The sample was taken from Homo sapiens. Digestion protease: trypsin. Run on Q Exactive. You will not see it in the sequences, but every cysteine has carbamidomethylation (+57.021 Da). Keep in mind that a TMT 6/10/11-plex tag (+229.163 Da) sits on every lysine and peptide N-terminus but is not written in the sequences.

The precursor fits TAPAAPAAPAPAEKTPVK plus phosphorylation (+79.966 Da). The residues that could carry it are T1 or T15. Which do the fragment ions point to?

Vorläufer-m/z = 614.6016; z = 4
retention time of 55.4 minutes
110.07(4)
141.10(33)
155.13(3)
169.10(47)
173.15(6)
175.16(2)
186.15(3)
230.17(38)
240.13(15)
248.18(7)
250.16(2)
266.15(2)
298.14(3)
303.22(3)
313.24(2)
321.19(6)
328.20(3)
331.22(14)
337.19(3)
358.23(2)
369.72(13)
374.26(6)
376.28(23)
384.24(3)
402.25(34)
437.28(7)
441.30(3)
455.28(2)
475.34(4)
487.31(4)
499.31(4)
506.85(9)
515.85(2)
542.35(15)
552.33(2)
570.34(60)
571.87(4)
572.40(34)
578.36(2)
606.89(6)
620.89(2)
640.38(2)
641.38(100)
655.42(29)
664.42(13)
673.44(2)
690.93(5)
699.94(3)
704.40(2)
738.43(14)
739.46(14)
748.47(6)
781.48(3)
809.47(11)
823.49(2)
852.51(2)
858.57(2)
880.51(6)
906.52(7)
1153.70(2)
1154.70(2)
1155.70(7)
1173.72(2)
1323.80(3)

T15, not T1, is consistent with b2 at 402.25, b4 at 570.34 and b5 at 641.38. So it is T15: TAPAAPAAPAPAEKT(ph)PVK.

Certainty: very strong, 99%
Assignments: AP-CO internal = 141.10 | AP internal = 169.10 | cleaved tag = 230.17 | APA internal = 240.13 | PAP internal = 266.15 | PAE internal = 298.14 | a1 = 303.22 | b1 = 331.22 | PAAP internal = 337.19 | a2 = 374.26 | y1 = 376.28 | b2-H2O = 384.24 | b2 = 402.25 | y2 = 475.34 | EK internal = 487.31 | b3 = 499.31 | y5-H3PO4^2 = 506.85 | a4 = 542.35 | b4-H2O = 552.33 | b4 = 570.34 | y3 = 572.40 | y7-H3PO4^2 = 606.89 | b5 = 641.38 | y8-H3PO4^2 = 655.42 | y9-H3PO4^2 = 690.93 | y8^2 = 704.40 | b6 = 738.43 | y10-H3PO4^2 = 739.46 | a7 = 781.48 | b7 = 809.47 | PAPAEK internal = 823.49 | a8 = 852.51 | b8 = 880.51